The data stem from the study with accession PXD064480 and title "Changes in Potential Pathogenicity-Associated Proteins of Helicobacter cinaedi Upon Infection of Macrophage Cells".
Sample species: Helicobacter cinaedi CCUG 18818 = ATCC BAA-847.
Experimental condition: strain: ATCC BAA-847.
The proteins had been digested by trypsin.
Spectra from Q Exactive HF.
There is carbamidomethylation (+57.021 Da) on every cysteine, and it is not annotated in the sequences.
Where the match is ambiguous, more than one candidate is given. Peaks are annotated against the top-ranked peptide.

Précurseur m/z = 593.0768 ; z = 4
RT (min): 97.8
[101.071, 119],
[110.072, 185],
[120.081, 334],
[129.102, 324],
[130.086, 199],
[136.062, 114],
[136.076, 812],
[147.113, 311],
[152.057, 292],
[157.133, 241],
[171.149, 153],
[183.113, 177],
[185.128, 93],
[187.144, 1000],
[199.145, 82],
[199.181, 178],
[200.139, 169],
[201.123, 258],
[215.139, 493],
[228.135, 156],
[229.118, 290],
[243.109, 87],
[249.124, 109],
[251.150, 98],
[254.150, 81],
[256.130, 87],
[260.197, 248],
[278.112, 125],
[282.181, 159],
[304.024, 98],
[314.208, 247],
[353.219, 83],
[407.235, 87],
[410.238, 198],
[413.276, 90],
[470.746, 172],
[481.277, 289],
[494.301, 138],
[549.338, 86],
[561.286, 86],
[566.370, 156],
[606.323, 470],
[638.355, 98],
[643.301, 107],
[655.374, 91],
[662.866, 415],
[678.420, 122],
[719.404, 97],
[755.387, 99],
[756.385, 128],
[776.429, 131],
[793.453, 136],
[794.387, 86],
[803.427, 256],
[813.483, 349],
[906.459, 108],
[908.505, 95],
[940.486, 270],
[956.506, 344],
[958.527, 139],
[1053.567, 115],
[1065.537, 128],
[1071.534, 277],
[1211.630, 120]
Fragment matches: 147.11 = y1, 260.20 = y2, 561.29 = y5, 803.43 = y7, 940.49 = y8, 470.75 = y8^2, 1053.57 = y9, 1211.63 = y11, 606.32 = y11^2, 662.87 = y12^2, 719.40 = y13^2, 776.43 = y14^2, 215.14 = b2, 314.21 = b3, 413.28 = b4, 655.37 = b6, 129.10 = y1-H2O, 130.09 = y1-NH3, 638.36 = b6-NH3, 187.14 = a2, 157.13 = internal AI-CO, 171.15 = internal VV-CO, 183.11 = internal LS-H2O, 185.13 = internal AI, 199.15 = internal VV, 200.14 = internal VQ-CO, 201.12 = internal LS, 228.14 = internal VQ, 243.11 = internal QN, 251.15 = internal IH, 278.11 = internal NY, 101.07 = imm Q, 110.07 = imm H, 136.08 = imm Y
Top candidate: TLVVQNYNILSAIHNKGDELK, 99%
PTMs: none
Calculated mass: 2368.2751 Da
Precursor mass error: +1.3 ppm
Explained intensity: 62%
Bonds covered: 14 of 20
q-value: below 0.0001
Protein's organism: Helicobacter cinaedi
Observed mass: 2368.278 Da